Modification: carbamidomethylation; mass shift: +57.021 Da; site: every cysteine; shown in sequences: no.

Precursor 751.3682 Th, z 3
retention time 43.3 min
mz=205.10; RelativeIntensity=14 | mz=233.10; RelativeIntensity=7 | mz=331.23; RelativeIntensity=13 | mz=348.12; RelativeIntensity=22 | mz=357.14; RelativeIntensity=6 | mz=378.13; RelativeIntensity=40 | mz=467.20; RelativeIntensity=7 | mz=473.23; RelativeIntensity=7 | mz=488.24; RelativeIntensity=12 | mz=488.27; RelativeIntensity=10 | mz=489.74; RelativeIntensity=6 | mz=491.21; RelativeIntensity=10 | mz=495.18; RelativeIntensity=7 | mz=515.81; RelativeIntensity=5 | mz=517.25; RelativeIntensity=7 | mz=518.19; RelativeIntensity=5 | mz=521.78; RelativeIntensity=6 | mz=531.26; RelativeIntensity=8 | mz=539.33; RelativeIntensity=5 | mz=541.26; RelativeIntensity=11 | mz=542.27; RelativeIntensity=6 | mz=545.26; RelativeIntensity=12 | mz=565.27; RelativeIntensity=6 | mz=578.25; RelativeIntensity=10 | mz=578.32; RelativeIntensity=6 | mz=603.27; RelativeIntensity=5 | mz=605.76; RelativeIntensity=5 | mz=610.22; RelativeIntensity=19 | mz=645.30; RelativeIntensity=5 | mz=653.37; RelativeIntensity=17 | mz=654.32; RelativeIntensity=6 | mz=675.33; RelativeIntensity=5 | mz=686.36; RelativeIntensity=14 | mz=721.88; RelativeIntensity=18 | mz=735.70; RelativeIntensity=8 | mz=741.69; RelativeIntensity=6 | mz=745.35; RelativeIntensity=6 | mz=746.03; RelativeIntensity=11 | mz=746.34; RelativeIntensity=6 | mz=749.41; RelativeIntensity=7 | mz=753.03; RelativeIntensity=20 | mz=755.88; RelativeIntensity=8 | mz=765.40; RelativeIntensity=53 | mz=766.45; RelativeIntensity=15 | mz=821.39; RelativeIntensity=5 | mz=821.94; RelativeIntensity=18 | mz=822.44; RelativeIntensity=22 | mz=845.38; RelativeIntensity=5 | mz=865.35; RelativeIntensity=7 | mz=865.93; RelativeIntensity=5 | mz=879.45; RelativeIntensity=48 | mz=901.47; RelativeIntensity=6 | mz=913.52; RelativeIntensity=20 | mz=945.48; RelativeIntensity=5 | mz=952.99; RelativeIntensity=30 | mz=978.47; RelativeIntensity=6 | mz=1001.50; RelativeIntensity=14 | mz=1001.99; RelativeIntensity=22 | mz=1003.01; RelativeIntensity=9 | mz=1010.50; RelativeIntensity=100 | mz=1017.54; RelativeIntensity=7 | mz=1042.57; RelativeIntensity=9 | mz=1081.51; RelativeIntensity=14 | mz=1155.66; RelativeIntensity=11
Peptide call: TMDFDLSASELEFINHAIAK
Probability: 99%
Alternatives: none
Modified residues: none
Molecular formula: C100H154N24O33S
Theoretical neutral mass: 2251.0831 Da
Cleavages seen: 14 of 19
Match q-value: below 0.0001
Fragment matches:
mz=205.10; RelativeIntensity=14; ion=a2 | mz=233.10; RelativeIntensity=7; ion=b2 | mz=331.23; RelativeIntensity=13; ion=y3 | mz=348.12; RelativeIntensity=22; ion=b3 | mz=357.14; RelativeIntensity=6; ion=unassigned | mz=378.13; RelativeIntensity=40; ion=DFD internal | mz=467.20; RelativeIntensity=7; ion=a4 | mz=473.23; RelativeIntensity=7; ion=unassigned | mz=488.24; RelativeIntensity=12; ion=unassigned | mz=488.27; RelativeIntensity=10; ion=unassigned | mz=489.74; RelativeIntensity=6; ion=unassigned | mz=491.21; RelativeIntensity=10; ion=DFDL internal | mz=495.18; RelativeIntensity=7; ion=b4 | mz=515.81; RelativeIntensity=5; ion=unassigned | mz=517.25; RelativeIntensity=7; ion=unassigned | mz=518.19; RelativeIntensity=5; ion=unassigned | mz=521.78; RelativeIntensity=6; ion=y9^2+ | mz=531.26; RelativeIntensity=8; ion=unassigned | mz=539.33; RelativeIntensity=5; ion=y5 | mz=541.26; RelativeIntensity=11; ion=unassigned | mz=542.27; RelativeIntensity=6; ion=unassigned | mz=545.26; RelativeIntensity=12; ion=unassigned | mz=565.27; RelativeIntensity=6; ion=unassigned | mz=578.25; RelativeIntensity=10; ion=unassigned | mz=578.32; RelativeIntensity=6; ion=y10^2+ | mz=603.27; RelativeIntensity=5; ion=unassigned | mz=605.76; RelativeIntensity=5; ion=unassigned | mz=610.22; RelativeIntensity=19; ion=b5 | mz=645.30; RelativeIntensity=5; ion=unassigned | mz=653.37; RelativeIntensity=17; ion=y6 | mz=654.32; RelativeIntensity=6; ion=unassigned | mz=675.33; RelativeIntensity=5; ion=unassigned | mz=686.36; RelativeIntensity=14; ion=y12^2+ | mz=721.88; RelativeIntensity=18; ion=y13^2+ | mz=735.70; RelativeIntensity=8; ion=unassigned | mz=741.69; RelativeIntensity=6; ion=unassigned | mz=745.35; RelativeIntensity=6; ion=parent-H2O^3+ | mz=746.03; RelativeIntensity=11; ion=unassigned | mz=746.34; RelativeIntensity=6; ion=unassigned | mz=749.41; RelativeIntensity=7; ion=unassigned | mz=753.03; RelativeIntensity=20; ion=unassigned | mz=755.88; RelativeIntensity=8; ion=unassigned | mz=765.40; RelativeIntensity=53; ion=y14^2+ | mz=766.45; RelativeIntensity=15; ion=y7 | mz=821.39; RelativeIntensity=5; ion=unassigned | mz=821.94; RelativeIntensity=18; ion=y15^2+ | mz=822.44; RelativeIntensity=22; ion=y15^2+ 13C | mz=845.38; RelativeIntensity=5; ion=unassigned | mz=865.35; RelativeIntensity=7; ion=unassigned | mz=865.93; RelativeIntensity=5; ion=unassigned | mz=879.45; RelativeIntensity=48; ion=y16^2+ | mz=901.47; RelativeIntensity=6; ion=unassigned | mz=913.52; RelativeIntensity=20; ion=y8 | mz=945.48; RelativeIntensity=5; ion=unassigned | mz=952.99; RelativeIntensity=30; ion=y17^2+ | mz=978.47; RelativeIntensity=6; ion=unassigned | mz=1001.50; RelativeIntensity=14; ion=y18-H2O^2+ | mz=1001.99; RelativeIntensity=22; ion=y18-NH3^2+ | mz=1003.01; RelativeIntensity=9; ion=unassigned | mz=1010.50; RelativeIntensity=100; ion=y18^2+ | mz=1017.54; RelativeIntensity=7; ion=unassigned | mz=1042.57; RelativeIntensity=9; ion=y9 | mz=1081.51; RelativeIntensity=14; ion=unassigned | mz=1155.66; RelativeIntensity=11; ion=y10

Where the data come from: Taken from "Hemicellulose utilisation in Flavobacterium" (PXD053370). The sample originates from Flavobacterium sp. F52. Recorded for this sample: strain: DSM2064 (UW101); material: whole cells; medium: minimal A medium with glucose. The proteins were cleaved with trypsin. Instrument | Orbitrap Fusion.